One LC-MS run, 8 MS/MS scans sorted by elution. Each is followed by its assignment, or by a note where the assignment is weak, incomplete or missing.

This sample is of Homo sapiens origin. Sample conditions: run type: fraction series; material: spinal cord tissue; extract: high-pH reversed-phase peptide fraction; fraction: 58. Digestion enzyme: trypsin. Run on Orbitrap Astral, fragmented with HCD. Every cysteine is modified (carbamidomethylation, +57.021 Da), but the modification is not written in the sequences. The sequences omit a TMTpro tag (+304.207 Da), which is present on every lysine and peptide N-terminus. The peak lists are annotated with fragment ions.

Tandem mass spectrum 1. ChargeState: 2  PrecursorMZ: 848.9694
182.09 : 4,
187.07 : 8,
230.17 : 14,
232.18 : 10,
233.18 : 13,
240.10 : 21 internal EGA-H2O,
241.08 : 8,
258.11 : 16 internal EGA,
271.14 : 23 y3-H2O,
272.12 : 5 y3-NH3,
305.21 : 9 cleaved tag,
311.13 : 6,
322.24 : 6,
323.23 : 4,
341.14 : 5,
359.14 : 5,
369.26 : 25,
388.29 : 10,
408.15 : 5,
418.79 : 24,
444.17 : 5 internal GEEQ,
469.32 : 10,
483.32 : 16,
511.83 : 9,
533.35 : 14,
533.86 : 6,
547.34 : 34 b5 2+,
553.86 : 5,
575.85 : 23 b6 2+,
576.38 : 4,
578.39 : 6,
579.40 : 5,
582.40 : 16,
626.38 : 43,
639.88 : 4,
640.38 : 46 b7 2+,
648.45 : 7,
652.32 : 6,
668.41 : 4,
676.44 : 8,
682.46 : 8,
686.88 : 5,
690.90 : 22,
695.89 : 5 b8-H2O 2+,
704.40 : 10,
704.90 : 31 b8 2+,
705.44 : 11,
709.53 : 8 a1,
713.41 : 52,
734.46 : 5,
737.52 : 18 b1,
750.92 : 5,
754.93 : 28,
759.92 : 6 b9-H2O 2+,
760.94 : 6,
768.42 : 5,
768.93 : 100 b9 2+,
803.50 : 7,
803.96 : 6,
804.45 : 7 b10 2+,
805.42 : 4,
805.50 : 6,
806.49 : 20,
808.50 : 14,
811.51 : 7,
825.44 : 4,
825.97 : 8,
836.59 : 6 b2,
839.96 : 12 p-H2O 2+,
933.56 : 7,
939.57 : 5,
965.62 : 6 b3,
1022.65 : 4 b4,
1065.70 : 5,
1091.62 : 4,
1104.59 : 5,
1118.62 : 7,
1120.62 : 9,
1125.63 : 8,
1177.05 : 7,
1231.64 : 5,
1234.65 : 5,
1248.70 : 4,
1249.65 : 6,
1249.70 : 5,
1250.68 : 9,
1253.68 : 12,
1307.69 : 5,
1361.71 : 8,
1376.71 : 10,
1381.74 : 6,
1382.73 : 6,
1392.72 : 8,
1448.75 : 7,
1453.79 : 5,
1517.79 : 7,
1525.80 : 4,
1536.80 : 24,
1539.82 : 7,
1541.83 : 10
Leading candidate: KVEGAGEEQAA
Probability correct: 0.99

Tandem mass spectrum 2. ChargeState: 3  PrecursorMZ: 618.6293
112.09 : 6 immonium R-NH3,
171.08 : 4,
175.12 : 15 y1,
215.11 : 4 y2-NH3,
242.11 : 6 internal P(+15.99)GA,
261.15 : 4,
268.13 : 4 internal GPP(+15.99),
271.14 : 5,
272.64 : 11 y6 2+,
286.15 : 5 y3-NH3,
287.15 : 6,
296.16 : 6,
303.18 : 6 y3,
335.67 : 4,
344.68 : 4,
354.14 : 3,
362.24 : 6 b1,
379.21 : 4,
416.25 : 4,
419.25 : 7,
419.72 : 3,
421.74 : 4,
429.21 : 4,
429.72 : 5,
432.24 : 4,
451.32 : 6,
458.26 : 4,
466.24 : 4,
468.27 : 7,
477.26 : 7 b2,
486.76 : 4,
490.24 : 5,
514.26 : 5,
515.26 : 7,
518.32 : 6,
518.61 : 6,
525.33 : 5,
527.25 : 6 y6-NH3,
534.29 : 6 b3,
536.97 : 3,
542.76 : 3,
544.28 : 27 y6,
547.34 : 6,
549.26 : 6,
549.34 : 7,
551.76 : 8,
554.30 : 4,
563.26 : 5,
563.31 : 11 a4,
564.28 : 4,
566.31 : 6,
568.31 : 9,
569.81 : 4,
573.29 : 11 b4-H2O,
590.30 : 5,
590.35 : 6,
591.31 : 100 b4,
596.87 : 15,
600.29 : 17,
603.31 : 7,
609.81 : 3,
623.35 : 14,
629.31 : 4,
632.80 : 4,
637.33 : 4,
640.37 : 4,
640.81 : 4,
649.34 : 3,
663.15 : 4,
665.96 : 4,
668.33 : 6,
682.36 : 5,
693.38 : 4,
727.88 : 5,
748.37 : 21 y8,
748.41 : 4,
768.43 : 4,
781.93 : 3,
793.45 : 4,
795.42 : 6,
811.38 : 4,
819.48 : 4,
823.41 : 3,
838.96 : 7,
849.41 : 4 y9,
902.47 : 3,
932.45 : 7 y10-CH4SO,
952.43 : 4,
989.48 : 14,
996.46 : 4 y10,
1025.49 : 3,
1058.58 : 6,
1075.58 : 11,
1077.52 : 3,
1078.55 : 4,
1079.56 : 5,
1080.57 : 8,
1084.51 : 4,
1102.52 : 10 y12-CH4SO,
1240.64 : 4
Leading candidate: GDGGPP(+15.99)GM(+15.99)TGFP(+15.99)GAAGR
Probability correct: 0.70

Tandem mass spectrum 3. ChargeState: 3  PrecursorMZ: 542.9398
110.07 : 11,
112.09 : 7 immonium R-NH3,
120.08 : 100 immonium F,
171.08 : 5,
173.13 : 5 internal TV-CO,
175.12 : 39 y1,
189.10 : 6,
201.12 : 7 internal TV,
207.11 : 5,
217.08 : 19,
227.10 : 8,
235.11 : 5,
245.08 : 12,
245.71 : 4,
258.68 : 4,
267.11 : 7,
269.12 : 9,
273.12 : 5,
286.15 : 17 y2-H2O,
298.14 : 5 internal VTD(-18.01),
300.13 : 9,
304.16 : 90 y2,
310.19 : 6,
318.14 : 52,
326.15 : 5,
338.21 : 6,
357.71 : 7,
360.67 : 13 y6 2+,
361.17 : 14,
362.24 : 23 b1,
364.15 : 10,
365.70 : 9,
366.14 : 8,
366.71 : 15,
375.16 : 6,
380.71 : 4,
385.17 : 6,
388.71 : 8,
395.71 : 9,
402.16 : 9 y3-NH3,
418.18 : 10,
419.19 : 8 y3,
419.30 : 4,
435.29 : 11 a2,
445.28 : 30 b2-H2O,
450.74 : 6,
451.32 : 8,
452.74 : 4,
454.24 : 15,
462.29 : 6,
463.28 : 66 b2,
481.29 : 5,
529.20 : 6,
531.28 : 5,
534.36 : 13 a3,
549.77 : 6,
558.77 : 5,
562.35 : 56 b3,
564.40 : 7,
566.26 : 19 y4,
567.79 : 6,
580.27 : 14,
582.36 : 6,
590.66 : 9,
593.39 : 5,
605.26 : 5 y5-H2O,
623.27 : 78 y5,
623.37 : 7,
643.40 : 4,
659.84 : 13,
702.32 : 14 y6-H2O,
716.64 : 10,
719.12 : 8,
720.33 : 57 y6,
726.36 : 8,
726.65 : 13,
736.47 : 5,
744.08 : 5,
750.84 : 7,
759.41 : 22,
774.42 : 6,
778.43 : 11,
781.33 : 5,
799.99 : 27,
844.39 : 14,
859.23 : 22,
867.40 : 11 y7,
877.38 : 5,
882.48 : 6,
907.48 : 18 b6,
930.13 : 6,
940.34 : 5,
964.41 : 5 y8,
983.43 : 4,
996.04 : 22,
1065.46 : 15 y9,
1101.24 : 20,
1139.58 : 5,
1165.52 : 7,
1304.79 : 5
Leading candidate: GTVTD(-18.01)FPGFDER
Probability correct: 0.50
Lower-ranked matches: GTVT(-18.01)DFPGFDER (prob. 0.35)

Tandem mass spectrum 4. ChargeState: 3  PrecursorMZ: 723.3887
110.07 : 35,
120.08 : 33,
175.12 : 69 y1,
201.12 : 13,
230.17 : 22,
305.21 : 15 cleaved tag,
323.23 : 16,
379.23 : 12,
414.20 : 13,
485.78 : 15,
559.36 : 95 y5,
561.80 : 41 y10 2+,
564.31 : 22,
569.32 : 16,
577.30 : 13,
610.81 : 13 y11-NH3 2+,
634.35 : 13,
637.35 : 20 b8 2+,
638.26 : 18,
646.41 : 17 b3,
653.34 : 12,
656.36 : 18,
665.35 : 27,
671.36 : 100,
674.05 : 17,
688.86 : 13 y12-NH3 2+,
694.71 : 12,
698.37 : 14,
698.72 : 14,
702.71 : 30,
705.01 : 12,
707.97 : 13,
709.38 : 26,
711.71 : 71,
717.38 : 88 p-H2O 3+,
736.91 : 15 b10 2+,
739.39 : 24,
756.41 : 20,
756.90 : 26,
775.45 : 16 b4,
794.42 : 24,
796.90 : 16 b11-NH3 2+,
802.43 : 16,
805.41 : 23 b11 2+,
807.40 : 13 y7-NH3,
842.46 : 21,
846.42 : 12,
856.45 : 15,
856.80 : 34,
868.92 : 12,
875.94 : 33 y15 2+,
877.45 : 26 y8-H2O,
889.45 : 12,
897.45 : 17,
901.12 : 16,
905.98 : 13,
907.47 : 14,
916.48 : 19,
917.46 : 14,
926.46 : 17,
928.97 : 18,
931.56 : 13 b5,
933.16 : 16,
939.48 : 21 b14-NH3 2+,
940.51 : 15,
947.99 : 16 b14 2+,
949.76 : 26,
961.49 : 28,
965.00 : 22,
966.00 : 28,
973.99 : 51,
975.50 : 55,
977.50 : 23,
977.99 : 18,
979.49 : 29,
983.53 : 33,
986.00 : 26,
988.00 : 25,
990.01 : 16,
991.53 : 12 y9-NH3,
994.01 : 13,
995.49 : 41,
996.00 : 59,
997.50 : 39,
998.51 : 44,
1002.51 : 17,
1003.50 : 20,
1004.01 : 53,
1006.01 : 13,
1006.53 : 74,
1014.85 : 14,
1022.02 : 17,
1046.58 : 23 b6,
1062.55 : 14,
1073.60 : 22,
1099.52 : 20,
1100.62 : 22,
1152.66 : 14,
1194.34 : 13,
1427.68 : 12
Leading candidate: LEVERDNLAQDLATVR, carrying a sodium ion in place of a proton (+21.982 Da) at an undetermined site
Probability correct: 0.90

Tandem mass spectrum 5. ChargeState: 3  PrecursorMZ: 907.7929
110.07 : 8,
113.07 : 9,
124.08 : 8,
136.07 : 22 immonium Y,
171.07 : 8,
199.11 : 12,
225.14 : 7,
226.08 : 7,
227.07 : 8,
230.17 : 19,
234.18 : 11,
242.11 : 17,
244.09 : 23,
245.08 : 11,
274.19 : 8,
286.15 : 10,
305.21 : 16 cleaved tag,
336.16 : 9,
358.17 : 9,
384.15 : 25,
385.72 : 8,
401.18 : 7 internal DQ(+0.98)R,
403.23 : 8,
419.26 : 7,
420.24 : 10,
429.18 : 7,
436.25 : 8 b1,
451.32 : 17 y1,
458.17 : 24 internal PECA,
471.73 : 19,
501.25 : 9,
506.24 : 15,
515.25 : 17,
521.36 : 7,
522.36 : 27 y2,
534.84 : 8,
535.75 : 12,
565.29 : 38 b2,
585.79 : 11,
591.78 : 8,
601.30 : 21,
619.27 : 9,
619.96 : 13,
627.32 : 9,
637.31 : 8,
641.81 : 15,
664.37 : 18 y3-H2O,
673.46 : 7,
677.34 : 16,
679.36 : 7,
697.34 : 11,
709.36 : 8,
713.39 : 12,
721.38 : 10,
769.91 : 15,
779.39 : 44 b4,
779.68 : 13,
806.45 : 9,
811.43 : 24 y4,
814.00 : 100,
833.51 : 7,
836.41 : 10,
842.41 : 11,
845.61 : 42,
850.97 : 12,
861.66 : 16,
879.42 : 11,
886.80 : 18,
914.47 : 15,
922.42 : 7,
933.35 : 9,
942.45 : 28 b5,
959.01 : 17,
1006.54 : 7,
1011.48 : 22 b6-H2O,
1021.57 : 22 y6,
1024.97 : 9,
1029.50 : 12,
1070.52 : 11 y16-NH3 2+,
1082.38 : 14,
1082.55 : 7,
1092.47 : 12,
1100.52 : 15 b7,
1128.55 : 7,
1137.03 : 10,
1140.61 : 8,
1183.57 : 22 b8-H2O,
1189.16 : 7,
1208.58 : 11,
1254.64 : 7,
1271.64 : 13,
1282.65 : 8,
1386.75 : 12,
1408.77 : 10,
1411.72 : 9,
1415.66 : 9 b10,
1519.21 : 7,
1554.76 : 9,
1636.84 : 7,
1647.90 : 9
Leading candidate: MEVDYSATVDQ(+0.98)RLPECAK
Probability correct: 0.85

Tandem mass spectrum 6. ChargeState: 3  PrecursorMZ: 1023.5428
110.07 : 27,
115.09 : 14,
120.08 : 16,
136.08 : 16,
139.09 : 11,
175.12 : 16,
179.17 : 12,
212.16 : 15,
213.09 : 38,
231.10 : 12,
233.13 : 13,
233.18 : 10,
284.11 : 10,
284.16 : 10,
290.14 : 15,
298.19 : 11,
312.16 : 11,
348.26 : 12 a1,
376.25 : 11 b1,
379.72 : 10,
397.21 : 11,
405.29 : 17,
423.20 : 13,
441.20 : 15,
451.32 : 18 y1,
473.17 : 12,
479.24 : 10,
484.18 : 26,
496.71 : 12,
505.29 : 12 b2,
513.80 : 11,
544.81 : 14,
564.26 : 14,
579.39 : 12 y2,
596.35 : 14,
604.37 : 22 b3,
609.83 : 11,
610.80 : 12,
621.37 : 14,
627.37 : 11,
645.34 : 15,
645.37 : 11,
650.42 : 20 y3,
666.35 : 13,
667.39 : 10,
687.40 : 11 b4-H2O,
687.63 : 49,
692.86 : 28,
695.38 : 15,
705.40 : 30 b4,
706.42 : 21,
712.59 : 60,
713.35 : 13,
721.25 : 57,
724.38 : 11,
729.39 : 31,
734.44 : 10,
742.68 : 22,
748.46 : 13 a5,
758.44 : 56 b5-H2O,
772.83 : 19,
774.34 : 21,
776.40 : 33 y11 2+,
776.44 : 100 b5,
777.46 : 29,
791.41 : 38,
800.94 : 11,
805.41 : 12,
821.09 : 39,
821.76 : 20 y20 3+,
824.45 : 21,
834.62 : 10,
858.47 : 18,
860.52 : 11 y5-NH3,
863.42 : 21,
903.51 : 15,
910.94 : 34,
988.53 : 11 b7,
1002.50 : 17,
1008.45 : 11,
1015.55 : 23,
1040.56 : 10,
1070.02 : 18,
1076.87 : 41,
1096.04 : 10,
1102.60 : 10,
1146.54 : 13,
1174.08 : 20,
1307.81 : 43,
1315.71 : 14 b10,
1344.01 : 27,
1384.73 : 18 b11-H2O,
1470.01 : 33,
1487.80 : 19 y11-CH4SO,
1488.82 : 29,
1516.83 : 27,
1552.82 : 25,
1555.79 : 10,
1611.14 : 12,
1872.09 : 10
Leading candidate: AEVTAPDVEVSLPSM(+15.99)EVDVQAQK with an M+2 precursor
Probability correct: 0.75
Lower-ranked matches: AEVTAPDVEVSLP(+15.99)SMEVDVQAQK with an M+2 precursor (prob. 0.25)

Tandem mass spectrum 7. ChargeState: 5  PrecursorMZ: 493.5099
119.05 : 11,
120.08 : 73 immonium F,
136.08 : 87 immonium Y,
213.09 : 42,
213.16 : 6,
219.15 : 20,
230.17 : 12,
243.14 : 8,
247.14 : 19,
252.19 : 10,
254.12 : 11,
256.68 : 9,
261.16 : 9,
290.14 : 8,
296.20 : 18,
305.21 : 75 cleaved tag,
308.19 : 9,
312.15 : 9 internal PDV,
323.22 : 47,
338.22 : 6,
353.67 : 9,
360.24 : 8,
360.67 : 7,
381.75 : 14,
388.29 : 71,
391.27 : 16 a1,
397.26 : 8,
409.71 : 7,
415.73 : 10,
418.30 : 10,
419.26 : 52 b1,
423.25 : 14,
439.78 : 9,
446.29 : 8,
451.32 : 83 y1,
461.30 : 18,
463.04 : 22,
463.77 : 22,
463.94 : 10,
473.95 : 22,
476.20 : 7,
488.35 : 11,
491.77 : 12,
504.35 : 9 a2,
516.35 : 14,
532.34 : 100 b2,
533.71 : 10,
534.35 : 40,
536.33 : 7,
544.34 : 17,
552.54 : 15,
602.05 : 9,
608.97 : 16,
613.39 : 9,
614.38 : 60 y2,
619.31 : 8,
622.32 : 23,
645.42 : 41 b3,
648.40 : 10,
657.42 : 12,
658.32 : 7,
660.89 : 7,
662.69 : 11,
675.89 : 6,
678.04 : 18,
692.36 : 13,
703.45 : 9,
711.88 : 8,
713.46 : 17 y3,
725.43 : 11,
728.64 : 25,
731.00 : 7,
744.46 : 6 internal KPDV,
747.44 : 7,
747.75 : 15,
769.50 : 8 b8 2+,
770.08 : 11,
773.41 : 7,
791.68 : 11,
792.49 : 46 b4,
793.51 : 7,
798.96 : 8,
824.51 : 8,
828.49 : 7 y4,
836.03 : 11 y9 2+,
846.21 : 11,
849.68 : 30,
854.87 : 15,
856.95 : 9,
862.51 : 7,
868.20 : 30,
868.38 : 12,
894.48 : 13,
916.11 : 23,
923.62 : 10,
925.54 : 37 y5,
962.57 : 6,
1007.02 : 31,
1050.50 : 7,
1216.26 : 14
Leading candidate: NILFVITKPDVYK with an M+1 precursor
Probability correct: 0.99

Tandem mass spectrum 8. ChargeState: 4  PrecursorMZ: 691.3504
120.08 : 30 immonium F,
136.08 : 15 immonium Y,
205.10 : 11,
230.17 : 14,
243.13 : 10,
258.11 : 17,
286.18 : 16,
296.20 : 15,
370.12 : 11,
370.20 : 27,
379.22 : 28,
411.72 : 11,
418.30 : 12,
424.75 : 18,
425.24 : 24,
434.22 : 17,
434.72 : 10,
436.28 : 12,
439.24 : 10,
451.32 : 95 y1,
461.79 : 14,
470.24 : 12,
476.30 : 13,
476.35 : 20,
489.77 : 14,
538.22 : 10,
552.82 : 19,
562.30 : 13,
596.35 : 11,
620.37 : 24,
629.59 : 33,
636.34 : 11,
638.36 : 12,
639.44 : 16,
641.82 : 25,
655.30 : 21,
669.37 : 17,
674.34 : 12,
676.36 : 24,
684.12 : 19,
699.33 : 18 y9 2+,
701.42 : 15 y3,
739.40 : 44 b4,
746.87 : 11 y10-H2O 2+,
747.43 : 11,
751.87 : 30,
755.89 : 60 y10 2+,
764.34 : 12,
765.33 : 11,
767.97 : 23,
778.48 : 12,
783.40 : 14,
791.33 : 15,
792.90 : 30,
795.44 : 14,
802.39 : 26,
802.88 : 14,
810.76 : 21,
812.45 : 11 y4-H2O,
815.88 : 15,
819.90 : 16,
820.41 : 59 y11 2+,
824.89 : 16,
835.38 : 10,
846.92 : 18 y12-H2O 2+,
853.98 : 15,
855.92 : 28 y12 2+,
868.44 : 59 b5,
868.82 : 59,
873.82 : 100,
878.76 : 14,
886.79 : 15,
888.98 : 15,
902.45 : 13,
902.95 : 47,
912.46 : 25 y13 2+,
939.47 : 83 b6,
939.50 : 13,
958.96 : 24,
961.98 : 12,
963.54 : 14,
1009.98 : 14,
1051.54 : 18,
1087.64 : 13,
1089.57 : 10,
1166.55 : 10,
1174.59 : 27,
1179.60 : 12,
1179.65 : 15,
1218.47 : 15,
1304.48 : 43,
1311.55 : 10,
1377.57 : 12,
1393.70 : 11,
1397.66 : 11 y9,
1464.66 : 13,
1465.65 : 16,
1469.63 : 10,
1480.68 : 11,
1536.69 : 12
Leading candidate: TAFDEAIAELDTLSEESYK + a sodium ion in place of a proton (+21.982 Da) (site open)
Probability correct: 0.90